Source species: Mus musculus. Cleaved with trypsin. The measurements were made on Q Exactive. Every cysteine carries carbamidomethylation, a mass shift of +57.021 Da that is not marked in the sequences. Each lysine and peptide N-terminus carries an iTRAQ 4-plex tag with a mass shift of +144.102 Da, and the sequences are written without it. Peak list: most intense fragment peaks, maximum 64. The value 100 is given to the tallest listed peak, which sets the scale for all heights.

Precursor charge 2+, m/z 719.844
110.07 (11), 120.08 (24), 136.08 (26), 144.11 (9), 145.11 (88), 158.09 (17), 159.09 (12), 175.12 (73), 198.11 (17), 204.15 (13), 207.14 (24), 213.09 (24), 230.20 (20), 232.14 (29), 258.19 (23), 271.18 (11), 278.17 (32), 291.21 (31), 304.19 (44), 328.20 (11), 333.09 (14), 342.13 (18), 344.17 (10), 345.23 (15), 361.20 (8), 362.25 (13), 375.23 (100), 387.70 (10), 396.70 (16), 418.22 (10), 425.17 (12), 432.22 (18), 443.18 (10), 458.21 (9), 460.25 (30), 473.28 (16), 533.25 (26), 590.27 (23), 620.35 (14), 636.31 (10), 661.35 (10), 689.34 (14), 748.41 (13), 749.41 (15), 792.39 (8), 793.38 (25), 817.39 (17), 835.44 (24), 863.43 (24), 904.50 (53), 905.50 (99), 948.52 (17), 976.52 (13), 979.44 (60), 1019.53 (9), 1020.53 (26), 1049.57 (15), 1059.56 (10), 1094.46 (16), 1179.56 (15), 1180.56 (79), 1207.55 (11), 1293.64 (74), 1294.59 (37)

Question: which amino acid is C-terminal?
R, that is, arginine.

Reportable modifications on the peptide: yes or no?
No modification to report.

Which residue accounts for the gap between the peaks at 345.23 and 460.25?
It works out to 115.02, which fits aspartate (D) (residue mass 115.03).

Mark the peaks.
y1 +R 175.12
y2 +W 361.20
y6 793.38
y8 +GE 979.44
y9 +D 1094.46
y10 +L 1207.55
b1 +S 232.14
b2 +L 345.23
b3 +D 460.25
y1-NH3 158.09
y2-NH3 344.17
y3-NH3 458.21
a1 204.15
Imm-F 120.08
Imm-W 159.09
tag ion 145.11

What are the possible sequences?
1. SLDGEGNFNWR 99%

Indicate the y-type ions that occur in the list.
y1, y2, y6, y8, y9 and y10.

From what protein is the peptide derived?
Myoferlin (Myof, Q69ZN7), residues 1824 to 1834.